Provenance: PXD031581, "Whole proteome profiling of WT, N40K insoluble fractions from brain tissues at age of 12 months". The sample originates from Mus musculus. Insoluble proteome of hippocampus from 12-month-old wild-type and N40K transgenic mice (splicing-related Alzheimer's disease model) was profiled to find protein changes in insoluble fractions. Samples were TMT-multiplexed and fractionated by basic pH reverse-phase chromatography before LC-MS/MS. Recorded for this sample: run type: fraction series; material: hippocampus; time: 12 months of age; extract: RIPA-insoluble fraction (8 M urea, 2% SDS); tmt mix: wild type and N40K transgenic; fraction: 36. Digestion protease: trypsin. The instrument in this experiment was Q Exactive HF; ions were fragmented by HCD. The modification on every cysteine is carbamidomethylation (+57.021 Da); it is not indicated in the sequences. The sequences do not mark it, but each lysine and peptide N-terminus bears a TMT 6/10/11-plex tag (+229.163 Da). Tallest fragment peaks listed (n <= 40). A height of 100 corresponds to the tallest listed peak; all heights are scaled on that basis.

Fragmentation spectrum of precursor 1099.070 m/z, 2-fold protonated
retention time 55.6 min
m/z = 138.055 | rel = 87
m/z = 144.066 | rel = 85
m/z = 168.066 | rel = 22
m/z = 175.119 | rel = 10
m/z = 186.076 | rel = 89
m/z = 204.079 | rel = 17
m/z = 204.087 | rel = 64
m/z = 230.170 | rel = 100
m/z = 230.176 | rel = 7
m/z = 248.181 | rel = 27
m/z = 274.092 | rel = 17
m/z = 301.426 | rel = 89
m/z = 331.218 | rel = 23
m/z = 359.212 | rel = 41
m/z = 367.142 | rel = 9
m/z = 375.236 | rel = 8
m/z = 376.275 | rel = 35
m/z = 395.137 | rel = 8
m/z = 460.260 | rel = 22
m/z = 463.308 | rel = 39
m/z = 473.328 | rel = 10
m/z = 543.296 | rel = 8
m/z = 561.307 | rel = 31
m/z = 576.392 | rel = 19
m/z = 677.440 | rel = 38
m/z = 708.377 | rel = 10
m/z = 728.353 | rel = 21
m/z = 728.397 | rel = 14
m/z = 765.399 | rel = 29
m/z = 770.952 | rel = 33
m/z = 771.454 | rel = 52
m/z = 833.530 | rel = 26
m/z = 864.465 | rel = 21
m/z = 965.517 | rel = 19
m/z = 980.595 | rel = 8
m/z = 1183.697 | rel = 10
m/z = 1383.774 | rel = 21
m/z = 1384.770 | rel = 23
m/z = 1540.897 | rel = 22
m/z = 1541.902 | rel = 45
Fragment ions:
y1 376.275
y2 463.308
y3 576.392
y4 677.440
y6 833.530
y7 980.595
b1 359.212
b2 460.260
b3 561.307
b4 708.377
b5 765.399
b6 864.465
b7 965.517
b3-H2O 543.296
a1 331.218
HexNAc fragment oxonium 138.055
HexNAc fragment oxonium 144.066
HexNAc-2H2O oxonium 168.066
HexNAc-H2O oxonium 186.076
HexNAc oxonium 204.087
NeuAc-H2O oxonium 274.092
Y0++ 770.952
Y0 1540.897
intact tag 230.170
Y0++ 13C 771.454
Suggested sequence: ETTFGVTLSK + O-linked sugar of composition HexNAc1Hex1NeuAc1 (+656.228 Da) (site open)
Confidence: highly likely
Measured neutral mass: 2196.125 Da